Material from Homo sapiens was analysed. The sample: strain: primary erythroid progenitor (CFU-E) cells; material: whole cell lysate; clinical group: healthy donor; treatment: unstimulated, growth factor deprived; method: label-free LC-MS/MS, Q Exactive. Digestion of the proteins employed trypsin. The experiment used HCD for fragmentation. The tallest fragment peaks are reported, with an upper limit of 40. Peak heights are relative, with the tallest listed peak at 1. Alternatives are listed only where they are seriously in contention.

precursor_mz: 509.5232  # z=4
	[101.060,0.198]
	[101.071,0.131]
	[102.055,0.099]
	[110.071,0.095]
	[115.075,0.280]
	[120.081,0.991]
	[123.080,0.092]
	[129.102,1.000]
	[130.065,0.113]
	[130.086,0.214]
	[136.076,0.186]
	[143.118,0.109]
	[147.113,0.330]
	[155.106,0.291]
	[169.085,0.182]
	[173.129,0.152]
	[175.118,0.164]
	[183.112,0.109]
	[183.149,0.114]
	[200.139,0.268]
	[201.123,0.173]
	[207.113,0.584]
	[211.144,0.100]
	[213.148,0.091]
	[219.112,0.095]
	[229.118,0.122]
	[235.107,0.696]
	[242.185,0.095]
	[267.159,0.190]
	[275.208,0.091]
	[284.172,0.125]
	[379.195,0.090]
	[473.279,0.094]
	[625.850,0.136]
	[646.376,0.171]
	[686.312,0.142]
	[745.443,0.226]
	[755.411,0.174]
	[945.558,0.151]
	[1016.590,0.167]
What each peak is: y1 +K 147.113, y2 +K 275.208, y5 +EEL 646.376, y6 +V 745.443, y8 +SL 945.558, y8^2 473.279, y9 +A 1016.590, y11^2 +SF 625.850, b2 +AK 200.139, b6 686.312, y1-H2O 129.102, y1-NH3 130.086, b2-NH3 183.112, Imm-Q 101.071, Imm-E 102.055, Imm-F 120.081
Best candidate: AKQN[Deamidated]DQVSFASLVEELKK, possible, 45%; alternatively AKQNDQ[Deamidated]VSFASLVEELKK, unlikely, 25%; alternatively AKQ[Deamidated]NDQVSFASLVEELKK, unlikely, 25%
These differ only in where the modification sits.
Protein: Kinectin (KTN1, Q86UP2)
Residues: 784-801
Organism: Homo sapiens